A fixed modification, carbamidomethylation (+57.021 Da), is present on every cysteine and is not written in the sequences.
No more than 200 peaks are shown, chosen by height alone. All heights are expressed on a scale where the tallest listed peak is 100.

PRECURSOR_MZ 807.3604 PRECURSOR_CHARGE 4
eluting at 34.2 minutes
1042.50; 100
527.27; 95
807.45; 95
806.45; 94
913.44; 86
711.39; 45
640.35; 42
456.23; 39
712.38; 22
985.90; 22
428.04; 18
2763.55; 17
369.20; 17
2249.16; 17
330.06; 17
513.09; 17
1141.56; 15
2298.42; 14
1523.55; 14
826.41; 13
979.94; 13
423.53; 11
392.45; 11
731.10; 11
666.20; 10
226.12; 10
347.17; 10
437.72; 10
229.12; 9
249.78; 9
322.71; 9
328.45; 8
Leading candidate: EALNTDSM(ox)HYHGSNQGNGGVVESDAIASHGR (90%)
PTMs: oxidation on M8; Elemental formula: C130H200N44O51S; Calculated mass: 3225.4130 Da; Precursor error: -0.2 ppm; Intensity explained: 50%; Cleavages seen: 9 of 30; Observed mass: 3225.412 Da; Residues the ladder does not order: E1-V20, H29-R31
Fragment matches:
* 229.12 = internal VE
* 369.20 = y3
* 456.23 = y4
* 527.27 = y5
* 640.35 = y6
* 711.39 = y7
* 826.41 = y8
* 913.44 = y9
* 1042.50 = y10
* 1141.56 = y11

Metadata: Peptides were produced with trypsin as the protease.